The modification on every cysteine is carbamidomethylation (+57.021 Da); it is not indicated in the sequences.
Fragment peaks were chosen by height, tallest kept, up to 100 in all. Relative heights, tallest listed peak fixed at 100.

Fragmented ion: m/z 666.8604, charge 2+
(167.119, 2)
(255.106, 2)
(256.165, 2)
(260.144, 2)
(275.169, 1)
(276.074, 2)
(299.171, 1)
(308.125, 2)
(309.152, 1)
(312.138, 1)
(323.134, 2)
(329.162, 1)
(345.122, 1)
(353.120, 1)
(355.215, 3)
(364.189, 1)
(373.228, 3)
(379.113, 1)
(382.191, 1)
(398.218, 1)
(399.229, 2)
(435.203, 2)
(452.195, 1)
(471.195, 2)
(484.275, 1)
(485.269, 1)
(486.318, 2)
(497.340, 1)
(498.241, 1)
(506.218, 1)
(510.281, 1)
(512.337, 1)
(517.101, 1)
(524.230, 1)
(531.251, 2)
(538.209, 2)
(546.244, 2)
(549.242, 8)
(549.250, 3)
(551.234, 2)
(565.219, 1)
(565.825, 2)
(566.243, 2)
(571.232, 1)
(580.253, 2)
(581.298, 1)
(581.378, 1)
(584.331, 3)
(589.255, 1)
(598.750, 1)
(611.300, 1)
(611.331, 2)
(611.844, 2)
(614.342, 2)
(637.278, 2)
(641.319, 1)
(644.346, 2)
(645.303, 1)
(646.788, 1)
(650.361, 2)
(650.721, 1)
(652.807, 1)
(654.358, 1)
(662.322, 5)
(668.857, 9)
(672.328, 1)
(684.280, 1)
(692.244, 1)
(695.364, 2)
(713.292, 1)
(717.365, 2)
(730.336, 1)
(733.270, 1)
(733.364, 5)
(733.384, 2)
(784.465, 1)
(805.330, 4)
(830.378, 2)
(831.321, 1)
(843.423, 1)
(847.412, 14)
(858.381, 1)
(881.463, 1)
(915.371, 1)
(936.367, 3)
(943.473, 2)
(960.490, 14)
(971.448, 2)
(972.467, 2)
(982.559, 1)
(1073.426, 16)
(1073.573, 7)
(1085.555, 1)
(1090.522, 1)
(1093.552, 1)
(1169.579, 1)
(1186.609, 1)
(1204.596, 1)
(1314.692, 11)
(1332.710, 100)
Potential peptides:
* KMIINALNCGAK: 0.99
Chemical formula: C56H101N17O16S2
Calculated mass: 1331.7054 Da
Mass error: +0.7 ppm
Matched intensity: 54%
Bond coverage: 10 of 11
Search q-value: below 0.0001
Protein: Malate synthase (CCNA_01843, A0A0H3C7J5)
Protein's organism: Caulobacter vibrioides
Neutral mass: 1331.706 Da
Fragment matches: y3 = 275.169, y4 = 435.203, y5 = 549.242, y6 = 662.322, y7 = 733.364, y8 = 847.412, y9 = 960.490, y10 = 1073.573, y11 = 1204.596, b2 = 260.144, b3 = 373.228, b4 = 486.318, b7 = 784.465, b11 = 1186.609, y6-NH3 = 645.303, y8-NH3 = 830.378, y9-NH3 = 943.473, b3-H2O = 355.215, b6-NH3 = 654.358, b11-NH3 = 1169.579, prec = 1332.710, INA internal = 299.171

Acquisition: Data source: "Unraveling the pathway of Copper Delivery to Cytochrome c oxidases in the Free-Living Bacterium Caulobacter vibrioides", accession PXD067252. Organism(s): Caulobacter vibrioides NA1000. The proteins underwent trypsin digestion. Instrument of acquisition: timsTOF Pro.